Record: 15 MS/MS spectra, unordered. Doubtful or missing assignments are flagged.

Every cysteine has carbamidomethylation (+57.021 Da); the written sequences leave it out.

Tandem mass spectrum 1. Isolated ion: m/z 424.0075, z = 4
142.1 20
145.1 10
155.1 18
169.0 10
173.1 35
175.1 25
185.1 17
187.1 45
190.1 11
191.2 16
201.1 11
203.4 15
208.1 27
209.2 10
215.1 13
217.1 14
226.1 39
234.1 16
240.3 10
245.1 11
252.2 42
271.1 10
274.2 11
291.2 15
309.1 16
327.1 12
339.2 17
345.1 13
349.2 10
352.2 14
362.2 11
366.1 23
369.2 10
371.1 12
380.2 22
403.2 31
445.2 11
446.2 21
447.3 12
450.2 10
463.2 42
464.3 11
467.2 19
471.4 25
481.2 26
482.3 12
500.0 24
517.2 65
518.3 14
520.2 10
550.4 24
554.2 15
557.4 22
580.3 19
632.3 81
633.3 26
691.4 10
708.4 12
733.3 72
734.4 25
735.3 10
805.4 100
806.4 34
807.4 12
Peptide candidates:
* K[Label:13C(6)15N(2)]ATATISAK[Label:13C(6)15N(2)]PQITNPK[Label:13C(6)15N(2)] | almost certain
Mass error: +0.8 ppm; Bond coverage: 13 of 15; Source protein: WW domain-binding protein 11 (WBP11, Q9Y2W2); Observed mass: 1692.001 Da
Fragment annotation:
155.1 y(1)
252.2 y(2)
366.1 y(3)
467.2 y(4)
580.3 y(5)
708.4 y(6)
805.4 y(7)
403.2 y(7) 2+
471.4 y(8) 2+
550.4 y(10) 2+
208.1 b(2)
309.1 b(3)
380.2 b(4)
481.2 b(5)
557.4 b(11) 2+
349.2 y(3)-NH3
450.2 y(4)-NH3
691.4 y(6)-NH3
190.1 b(2)-H2O
362.2 b(4)-H2O
463.2 b(5)-H2O
352.2 a(4)
234.1 y(2)-H2O or y(4) 2+
464.3 b(5)-H2O isotope
806.4 y(7) isotope

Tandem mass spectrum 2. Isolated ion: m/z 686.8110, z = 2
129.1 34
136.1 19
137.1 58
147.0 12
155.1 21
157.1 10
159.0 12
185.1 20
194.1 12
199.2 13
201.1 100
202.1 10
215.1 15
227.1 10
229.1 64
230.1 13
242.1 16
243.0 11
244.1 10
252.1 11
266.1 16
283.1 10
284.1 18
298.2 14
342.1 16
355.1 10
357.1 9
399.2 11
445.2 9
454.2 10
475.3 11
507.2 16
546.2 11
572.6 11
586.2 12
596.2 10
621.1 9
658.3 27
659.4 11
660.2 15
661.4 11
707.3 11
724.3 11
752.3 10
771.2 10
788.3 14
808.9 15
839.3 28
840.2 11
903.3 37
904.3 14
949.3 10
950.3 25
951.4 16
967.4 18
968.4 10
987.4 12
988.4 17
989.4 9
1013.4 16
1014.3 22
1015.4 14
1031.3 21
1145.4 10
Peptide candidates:
* DLIQDQNM[Oxidation]DEK[Label:13C(6)15N(2)] | almost certain
Mass error: +0.5 ppm; Bond coverage: 9 of 10; Source protein: Pinin (PNN, Q9H307); Observed mass: 1371.607 Da
Fragment annotation:
155.1 y(1)
284.1 y(2)
399.2 y(3)
546.2 y(4)
660.2 y(5)
788.3 y(6)
903.3 y(7)
1031.3 y(8)
229.1 b(2)
342.1 b(3)
137.1 y(1)-H2O
266.1 y(2)-H2O
771.2 y(6)-NH3
1013.4 y(8)-H2O
1014.3 y(8)-NH3
201.1 a(2)
904.3 y(7) isotope
1015.4 y(8)-NH3 isotope

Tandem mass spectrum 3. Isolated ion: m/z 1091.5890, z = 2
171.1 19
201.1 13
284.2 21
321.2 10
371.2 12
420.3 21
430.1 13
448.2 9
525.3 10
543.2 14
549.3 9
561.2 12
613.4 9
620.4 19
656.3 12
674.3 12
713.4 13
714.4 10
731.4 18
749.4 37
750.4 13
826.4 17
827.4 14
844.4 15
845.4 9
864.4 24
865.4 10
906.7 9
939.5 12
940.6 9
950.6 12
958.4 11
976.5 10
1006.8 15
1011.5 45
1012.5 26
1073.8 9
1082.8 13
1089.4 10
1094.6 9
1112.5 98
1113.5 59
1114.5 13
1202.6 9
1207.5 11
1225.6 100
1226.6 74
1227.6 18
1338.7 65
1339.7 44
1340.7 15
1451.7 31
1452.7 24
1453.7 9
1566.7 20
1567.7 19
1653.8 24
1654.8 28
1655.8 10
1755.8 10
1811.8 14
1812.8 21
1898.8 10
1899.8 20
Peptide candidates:
* GILSGTSDLLLTFDEAEVR[Label:13C(6)15N(4)]K[Label:13C(6)15N(2)] | almost certain
Mass error: -0.6 ppm; Bond coverage: 16 of 19; Source protein: Vinculin (VCL, P18206); Observed mass: 2181.163 Da
Fragment annotation:
321.2 y(2)
420.3 y(3)
549.3 y(4)
620.4 y(5)
749.4 y(6)
864.4 y(7)
1011.5 y(8)
1112.5 y(9)
1225.6 y(10)
613.4 y(10) 2+
1338.7 y(11)
1451.7 y(12)
1566.7 y(13)
1653.8 y(14)
1811.8 y(16)
906.7 y(16) 2+
1006.8 y(18) 2+
171.1 b(2)
284.2 b(3)
371.2 b(4)
844.4 b(9)
1094.6 y(9)-H2O
1207.5 y(10)-H2O
713.4 b(8)-H2O
826.4 b(9)-H2O
939.5 b(10)-H2O
731.4 y(6)-H2O or b(8)
1082.8 parent-H2O 2+
750.4 y(6) isotope
845.4 b(9) isotope
865.4 y(7) isotope
940.6 b(10)-H2O isotope
1012.5 y(8) isotope
1113.5 y(9) isotope
1226.6 y(10) isotope
1339.7 y(11) isotope
1452.7 y(12) isotope
1567.7 y(13) isotope
1654.8 y(14) isotope

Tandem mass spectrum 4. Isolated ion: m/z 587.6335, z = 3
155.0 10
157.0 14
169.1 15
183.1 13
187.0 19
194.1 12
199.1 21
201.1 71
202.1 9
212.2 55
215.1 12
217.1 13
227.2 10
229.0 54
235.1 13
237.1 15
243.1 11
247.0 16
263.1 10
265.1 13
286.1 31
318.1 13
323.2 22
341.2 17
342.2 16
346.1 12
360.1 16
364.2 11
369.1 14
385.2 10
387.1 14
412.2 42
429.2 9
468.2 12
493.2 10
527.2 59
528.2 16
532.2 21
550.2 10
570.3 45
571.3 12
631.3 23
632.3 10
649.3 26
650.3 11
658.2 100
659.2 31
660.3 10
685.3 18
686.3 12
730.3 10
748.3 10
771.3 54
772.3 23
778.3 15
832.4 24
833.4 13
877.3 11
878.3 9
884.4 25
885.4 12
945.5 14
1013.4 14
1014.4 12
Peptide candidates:
* VGEVTYVELLMDAEGK[Label:13C(6)15N(2)] | almost certain
Mass error: -0.4 ppm; Bond coverage: 13 of 15; Source protein: Heterogeneous nuclear ribonucleoprotein M (HNRNPM, P52272); Observed mass: 1759.879 Da
Fragment annotation:
155.0 y(1)
212.2 y(2)
341.2 y(3)
412.2 y(4)
527.2 y(5)
658.2 y(6)
771.3 y(7)
884.4 y(8)
1013.4 y(9)
157.0 b(2)
286.1 b(3)
385.2 b(4)
649.3 b(6)
748.3 b(7)
877.3 b(8)
194.1 y(2)-H2O
323.2 y(3)-H2O
468.2 b(5)-H2O
631.3 b(6)-H2O
730.3 b(7)-H2O
528.2 y(5) isotope
632.3 b(6)-H2O isotope
650.3 b(6) isotope
659.2 y(6) isotope
772.3 y(7) isotope
885.4 y(8) isotope
1014.4 y(9) isotope

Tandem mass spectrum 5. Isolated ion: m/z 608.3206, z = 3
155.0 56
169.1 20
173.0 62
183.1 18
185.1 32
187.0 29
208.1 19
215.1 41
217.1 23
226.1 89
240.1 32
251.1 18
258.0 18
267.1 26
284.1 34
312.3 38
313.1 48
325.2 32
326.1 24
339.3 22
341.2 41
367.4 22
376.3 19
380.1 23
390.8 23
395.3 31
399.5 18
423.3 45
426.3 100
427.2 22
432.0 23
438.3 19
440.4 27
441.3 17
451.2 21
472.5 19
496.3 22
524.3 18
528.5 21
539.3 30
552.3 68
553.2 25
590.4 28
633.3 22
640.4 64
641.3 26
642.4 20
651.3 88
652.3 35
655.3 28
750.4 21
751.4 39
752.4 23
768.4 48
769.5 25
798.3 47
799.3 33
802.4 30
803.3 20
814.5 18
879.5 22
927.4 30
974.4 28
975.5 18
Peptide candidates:
* TAIHEVM[Oxidation]EQQTISIAK[Label:13C(6)15N(2)] | almost certain
Mass error: +0.8 ppm; Bond coverage: 13 of 15; Source protein: DNA replication licensing factor MCM7 (MCM7, P33993); Observed mass: 1821.940 Da
Fragment annotation:
155.0 y(1)
226.1 y(2)
339.3 y(3)
426.3 y(4)
539.3 y(5)
640.4 y(6)
768.4 y(7)
173.0 b(2)
423.3 b(4)
552.3 b(5)
651.3 b(6)
798.3 b(7)
927.4 b(8)
528.5 b(9) 2+
208.1 y(2)-H2O
750.4 y(7)-H2O
879.5 y(8)-NH3
633.3 b(6)-H2O
524.3 a(5)
427.2 y(4) isotope
553.2 b(5) isotope
641.3 y(6) isotope
652.3 b(6) isotope

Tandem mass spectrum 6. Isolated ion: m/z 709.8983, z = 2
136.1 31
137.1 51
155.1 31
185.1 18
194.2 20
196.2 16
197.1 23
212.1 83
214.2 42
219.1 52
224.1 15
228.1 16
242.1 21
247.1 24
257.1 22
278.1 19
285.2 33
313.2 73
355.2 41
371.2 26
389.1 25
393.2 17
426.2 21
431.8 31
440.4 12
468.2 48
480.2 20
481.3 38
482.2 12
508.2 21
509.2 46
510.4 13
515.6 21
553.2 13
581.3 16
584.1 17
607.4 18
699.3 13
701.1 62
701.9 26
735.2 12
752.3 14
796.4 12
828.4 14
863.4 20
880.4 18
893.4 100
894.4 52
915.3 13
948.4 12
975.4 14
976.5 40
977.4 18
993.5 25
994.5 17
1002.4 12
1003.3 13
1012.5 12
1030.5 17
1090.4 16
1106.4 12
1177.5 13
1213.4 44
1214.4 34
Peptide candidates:
* QLFHPEQLITGK[Label:13C(6)15N(2)] | highly likely
* QIFHPEQLITGK[Label:13C(6)15N(2)] | less likely
Mass error: +0.8 ppm; Bond coverage: 10 of 11; Observed mass: 1417.782 Da
Fragment annotation for the first candidate:
155.1 y(1)
212.1 y(2)
313.2 y(3)
426.2 y(4)
796.4 y(7)
893.4 y(8)
1030.5 y(9)
1177.5 y(10)
242.1 b(2)
389.1 b(3)
752.3 b(6)
880.4 b(7)
993.5 b(8)
1106.4 b(9)
137.1 y(1)-H2O
194.2 y(2)-H2O
1012.5 y(9)-H2O
224.1 b(2)-H2O
371.2 b(3)-H2O
508.2 b(4)-H2O
509.2 b(4)-NH3
735.2 b(6)-NH3
863.4 b(7)-NH3
975.4 b(8)-H2O
976.5 b(8)-NH3
214.2 a(2)
701.1 parent-H2O 2+
894.4 y(8) isotope
977.4 b(8)-NH3 isotope
994.5 b(8) isotope

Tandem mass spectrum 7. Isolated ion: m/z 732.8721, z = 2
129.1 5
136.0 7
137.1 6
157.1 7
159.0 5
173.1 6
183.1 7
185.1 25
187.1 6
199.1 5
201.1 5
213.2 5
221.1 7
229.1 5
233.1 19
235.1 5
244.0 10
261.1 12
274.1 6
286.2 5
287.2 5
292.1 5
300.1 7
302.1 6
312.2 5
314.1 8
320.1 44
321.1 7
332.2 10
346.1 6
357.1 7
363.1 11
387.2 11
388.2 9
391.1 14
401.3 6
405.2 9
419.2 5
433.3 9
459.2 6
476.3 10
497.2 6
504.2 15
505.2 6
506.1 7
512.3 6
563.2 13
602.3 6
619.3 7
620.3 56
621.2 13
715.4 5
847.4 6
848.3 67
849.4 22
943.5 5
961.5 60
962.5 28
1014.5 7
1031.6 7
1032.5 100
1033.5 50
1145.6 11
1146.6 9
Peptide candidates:
* GDFIALDLGGSSFR[Label:13C(6)15N(4)] | almost certain
Mass error: +0.8 ppm; Bond coverage: 11 of 13; Source protein: Hexokinase-1 (HK1, P19367); Observed mass: 1463.730 Da
Fragment annotation:
185.1 y(1)
332.2 y(2)
419.2 y(3)
506.1 y(4)
563.2 y(5)
620.3 y(6)
848.3 y(8)
961.5 y(9)
1032.5 y(10)
1145.6 y(11)
173.1 b(2)
320.1 b(3)
433.3 b(4)
504.2 b(5)
314.1 y(2)-H2O
401.3 y(3)-H2O
602.3 y(6)-H2O
715.4 y(7)-H2O
943.5 y(9)-H2O
1014.5 y(10)-H2O
302.1 b(3)-H2O
292.1 a(3)
405.2 a(4)
476.3 a(5)
505.2 b(5) isotope
621.2 y(6) isotope
849.4 y(8) isotope
962.5 y(9) isotope
1033.5 y(10) isotope
1146.6 y(11) isotope

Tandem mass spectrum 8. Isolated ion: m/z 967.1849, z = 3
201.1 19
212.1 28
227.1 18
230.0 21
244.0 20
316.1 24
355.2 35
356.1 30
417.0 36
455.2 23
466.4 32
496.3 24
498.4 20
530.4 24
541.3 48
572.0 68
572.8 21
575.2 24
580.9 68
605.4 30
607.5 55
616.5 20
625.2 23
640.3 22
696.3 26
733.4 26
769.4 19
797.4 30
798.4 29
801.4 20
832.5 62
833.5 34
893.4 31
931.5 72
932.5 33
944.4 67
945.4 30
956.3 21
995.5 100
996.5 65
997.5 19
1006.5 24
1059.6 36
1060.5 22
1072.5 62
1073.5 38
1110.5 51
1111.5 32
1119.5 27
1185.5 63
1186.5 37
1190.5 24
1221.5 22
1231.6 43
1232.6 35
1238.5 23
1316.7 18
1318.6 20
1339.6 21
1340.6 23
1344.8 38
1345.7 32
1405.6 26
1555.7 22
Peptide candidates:
* R[Label:13C(6)15N(4)]PLIDQVVQTALSETQDPEEVSVTVK[Label:13C(6)15N(2)] | almost certain
Mass error: +0.8 ppm; Bond coverage: 17 of 25; Source protein: Clathrin heavy chain 1 (CLTC, Q00610); Observed mass: 2898.533 Da
Fragment annotation:
355.2 y(3)
541.3 y(5)
640.3 y(6)
769.4 y(7)
995.5 y(9)
498.4 y(9) 2+
1110.5 y(10)
1238.5 y(11)
1339.6 y(12)
1555.7 y(14)
1318.6 y(24) 2+
605.4 b(5)
733.4 b(6)
832.5 b(7)
417.0 b(7) 2+
931.5 b(8)
466.4 b(8) 2+
1059.6 b(9)
530.4 b(9) 2+
580.9 b(10) 2+
1231.6 b(11)
616.5 b(11) 2+
1344.8 b(12)
1221.5 y(11)-NH3
833.5 b(7) isotope
932.5 b(8) isotope
996.5 y(9) isotope
1060.5 b(9) isotope
1111.5 y(10) isotope
1232.6 b(11) isotope
1345.7 b(12) isotope

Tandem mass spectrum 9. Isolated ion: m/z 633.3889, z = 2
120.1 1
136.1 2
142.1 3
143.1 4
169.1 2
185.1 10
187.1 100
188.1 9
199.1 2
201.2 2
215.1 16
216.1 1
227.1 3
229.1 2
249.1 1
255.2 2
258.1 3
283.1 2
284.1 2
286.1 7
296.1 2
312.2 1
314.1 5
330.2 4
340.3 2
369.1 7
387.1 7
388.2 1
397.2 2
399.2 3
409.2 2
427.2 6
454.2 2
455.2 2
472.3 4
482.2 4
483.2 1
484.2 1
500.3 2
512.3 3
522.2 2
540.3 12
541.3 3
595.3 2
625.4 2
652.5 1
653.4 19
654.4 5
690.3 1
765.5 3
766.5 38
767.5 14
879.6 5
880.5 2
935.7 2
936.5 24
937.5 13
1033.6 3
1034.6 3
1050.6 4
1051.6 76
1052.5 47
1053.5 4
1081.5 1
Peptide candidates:
* TIDGILLLIER[Label:13C(6)15N(4)] | almost certain
Mass error: +0.2 ppm; Bond coverage: 9 of 10; Observed mass: 1264.763 Da
Fragment annotation:
185.1 y(1)
314.1 y(2)
427.2 y(3)
540.3 y(4)
653.4 y(5)
766.5 y(6)
879.6 y(7)
936.5 y(8)
1051.6 y(9)
215.1 b(2)
330.2 b(3)
387.1 b(4)
500.3 b(5)
296.1 y(2)-H2O
409.2 y(3)-H2O
1033.6 y(9)-H2O
369.1 b(4)-H2O
482.2 b(5)-H2O
595.3 b(6)-H2O
187.1 a(2)
472.3 a(5)
388.2 b(4) isotope
483.2 b(5)-H2O isotope
541.3 y(4) isotope
654.4 y(5) isotope
767.5 y(6) isotope
880.5 y(7) isotope
937.5 y(8) isotope
1052.5 y(9) isotope

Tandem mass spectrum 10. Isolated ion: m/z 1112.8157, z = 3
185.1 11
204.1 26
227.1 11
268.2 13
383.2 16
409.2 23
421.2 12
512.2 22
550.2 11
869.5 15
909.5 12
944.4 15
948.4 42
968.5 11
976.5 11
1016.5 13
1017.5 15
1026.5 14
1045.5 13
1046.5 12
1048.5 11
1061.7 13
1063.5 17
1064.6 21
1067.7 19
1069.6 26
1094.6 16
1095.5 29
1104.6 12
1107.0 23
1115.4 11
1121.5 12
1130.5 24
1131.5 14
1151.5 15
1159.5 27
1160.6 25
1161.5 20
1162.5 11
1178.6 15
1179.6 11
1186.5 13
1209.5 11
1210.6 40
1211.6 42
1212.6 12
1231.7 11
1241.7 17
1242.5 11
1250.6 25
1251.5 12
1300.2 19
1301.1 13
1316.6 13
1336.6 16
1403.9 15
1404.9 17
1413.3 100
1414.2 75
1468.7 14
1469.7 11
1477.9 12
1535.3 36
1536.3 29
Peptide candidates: no peptide assigned
Observed mass: 3335.425 Da

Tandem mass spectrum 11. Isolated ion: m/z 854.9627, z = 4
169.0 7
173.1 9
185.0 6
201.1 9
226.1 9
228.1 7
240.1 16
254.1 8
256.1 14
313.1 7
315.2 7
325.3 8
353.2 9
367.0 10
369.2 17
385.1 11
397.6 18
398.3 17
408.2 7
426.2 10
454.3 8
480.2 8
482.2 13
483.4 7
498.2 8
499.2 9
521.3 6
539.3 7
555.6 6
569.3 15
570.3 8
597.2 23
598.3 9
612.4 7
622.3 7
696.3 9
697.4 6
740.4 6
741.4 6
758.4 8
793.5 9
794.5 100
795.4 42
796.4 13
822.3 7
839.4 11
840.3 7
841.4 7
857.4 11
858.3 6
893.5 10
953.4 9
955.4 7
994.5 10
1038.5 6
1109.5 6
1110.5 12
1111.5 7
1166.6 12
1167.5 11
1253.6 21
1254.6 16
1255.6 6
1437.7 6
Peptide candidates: no confident match
Observed mass: 3415.822 Da

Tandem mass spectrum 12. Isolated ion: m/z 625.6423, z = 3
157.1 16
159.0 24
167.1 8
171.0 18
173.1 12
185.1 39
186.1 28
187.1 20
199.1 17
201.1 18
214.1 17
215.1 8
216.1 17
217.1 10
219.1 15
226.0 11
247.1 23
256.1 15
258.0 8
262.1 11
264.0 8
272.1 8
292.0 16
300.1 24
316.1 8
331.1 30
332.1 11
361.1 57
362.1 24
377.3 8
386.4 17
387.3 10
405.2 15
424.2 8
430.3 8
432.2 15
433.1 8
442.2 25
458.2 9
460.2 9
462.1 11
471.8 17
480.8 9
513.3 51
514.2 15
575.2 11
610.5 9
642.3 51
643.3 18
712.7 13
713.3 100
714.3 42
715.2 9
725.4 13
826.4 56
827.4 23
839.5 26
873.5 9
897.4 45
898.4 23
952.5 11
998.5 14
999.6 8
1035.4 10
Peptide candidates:
* AVCMLSNTTAIAEAWAR[Label:13C(6)15N(4)] | almost certain
Mass error: -0.2 ppm; Bond coverage: 13 of 16; Observed mass: 1873.905 Da
Fragment annotation:
185.1 y(1)
256.1 y(2)
442.2 y(3)
513.3 y(4)
642.3 y(5)
713.3 y(6)
826.4 y(7)
897.4 y(8)
998.5 y(9)
171.0 b(2)
331.1 b(3)
462.1 b(4)
575.2 b(5)
167.1 y(1)-H2O
424.2 y(3)-H2O
430.3 b(8)-H2O 2+
480.8 b(9)-H2O 2+
159.0 imm. W
514.2 y(4) isotope
643.3 y(5) isotope
714.3 y(6) isotope
827.4 y(7) isotope
898.4 y(8) isotope
999.6 y(9) isotope

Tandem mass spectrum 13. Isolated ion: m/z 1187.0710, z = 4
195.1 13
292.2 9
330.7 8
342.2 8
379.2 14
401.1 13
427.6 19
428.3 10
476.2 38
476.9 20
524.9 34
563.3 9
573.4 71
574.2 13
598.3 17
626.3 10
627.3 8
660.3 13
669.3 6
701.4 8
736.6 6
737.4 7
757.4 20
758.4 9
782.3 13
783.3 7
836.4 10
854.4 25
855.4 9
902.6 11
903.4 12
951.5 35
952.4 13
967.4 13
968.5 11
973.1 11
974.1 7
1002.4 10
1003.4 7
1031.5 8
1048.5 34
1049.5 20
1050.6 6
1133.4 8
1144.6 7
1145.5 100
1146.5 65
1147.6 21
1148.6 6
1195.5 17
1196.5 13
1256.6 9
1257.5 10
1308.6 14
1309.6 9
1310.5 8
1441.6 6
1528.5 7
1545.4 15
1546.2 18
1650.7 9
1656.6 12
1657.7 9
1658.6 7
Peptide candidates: unknown
Observed mass: 4744.255 Da

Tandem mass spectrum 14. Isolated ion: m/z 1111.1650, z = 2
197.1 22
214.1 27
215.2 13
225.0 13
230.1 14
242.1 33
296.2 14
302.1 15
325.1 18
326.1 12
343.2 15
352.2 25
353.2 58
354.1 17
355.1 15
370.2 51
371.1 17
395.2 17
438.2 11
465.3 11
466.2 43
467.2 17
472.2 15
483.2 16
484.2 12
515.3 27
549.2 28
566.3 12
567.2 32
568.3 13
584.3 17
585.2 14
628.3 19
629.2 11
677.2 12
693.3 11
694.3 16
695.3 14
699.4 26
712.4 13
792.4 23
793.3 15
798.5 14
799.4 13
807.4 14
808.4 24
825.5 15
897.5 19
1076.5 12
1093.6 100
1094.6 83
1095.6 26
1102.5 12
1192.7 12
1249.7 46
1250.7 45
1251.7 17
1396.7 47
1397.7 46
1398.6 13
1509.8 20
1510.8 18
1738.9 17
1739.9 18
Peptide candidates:
* QIQITQLFGVPVVVALNVFK[Label:13C(6)15N(2)] | almost certain
Mass error: +1.3 ppm; Bond coverage: 15 of 19; Source protein: Monofunctional C1-tetrahydrofolate synthase, mitochondrial (MTHFD1L, Q6UB35); Observed mass: 2220.315 Da
Fragment annotation:
302.1 y(2)
515.3 y(4)
628.3 y(5)
699.4 y(6)
798.5 y(7)
897.5 y(8)
1093.6 y(10)
1192.7 y(11)
1249.7 y(12)
1396.7 y(13)
1509.8 y(14)
1738.9 y(16)
242.1 b(2)
370.2 b(3)
483.2 b(4)
584.3 b(5)
712.4 b(6)
825.5 b(7)
225.0 b(2)-NH3
352.2 b(3)-H2O
353.2 b(3)-NH3
465.3 b(4)-H2O
466.2 b(4)-NH3
566.3 b(5)-H2O
567.2 b(5)-NH3
694.3 b(6)-H2O
807.4 b(7)-H2O
808.4 b(7)-NH3
214.1 a(2)
354.1 b(3)-NH3 isotope
371.1 b(3) isotope
467.2 b(4)-NH3 isotope
568.3 b(5)-NH3 isotope
1094.6 y(10) isotope
1250.7 y(12) isotope
1397.7 y(13) isotope
1510.8 y(14) isotope
1739.9 y(16) isotope

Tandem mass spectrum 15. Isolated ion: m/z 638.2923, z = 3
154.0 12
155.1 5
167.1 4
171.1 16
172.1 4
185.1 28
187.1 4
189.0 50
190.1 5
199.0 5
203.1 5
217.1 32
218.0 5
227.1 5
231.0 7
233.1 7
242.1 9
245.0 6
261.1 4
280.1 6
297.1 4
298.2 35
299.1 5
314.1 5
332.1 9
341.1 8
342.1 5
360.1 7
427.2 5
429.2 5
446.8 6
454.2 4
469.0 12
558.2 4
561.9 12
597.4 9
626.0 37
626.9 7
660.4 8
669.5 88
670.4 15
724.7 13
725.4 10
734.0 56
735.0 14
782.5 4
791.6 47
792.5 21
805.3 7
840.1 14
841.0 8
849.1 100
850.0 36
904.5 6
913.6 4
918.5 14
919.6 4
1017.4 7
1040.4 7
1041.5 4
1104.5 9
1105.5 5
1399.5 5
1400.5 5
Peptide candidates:
* SEDDESGAGELTR[Label:13C(6)15N(4)]EELR[Label:13C(6)15N(4)] | almost certain
Mass error: -0.5 ppm; Bond coverage: 12 of 16; Source protein: DNA replication licensing factor MCM7 (MCM7, P33993); Observed mass: 1911.855 Da
Fragment annotation:
185.1 y(1)
298.2 y(2)
427.2 y(3)
469.0 y(7) 2+
561.9 y(9) 2+
597.4 y(10) 2+
626.0 y(11) 2+
669.5 y(12) 2+
734.0 y(13) 2+
791.6 y(14) 2+
849.1 y(15) 2+
913.6 y(16) 2+
217.1 b(2)
332.1 b(3)
167.1 y(1)-H2O
918.5 y(7)-H2O
1104.5 y(9)-H2O
660.4 y(12)-H2O 2+
782.5 y(14)-H2O 2+
840.1 y(15)-H2O 2+
904.5 y(16)-H2O 2+
199.0 b(2)-H2O
314.1 b(3)-H2O
429.2 b(4)-H2O
558.2 b(5)-H2O
189.0 a(2)
1105.5 y(9)-H2O isotope

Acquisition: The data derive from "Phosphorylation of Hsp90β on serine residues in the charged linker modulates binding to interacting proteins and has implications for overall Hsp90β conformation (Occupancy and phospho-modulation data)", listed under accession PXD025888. Biological source: Homo sapiens. Instrument: Orbitrap Fusion. The fragment scans are low resolution (about ±0.5 m/z).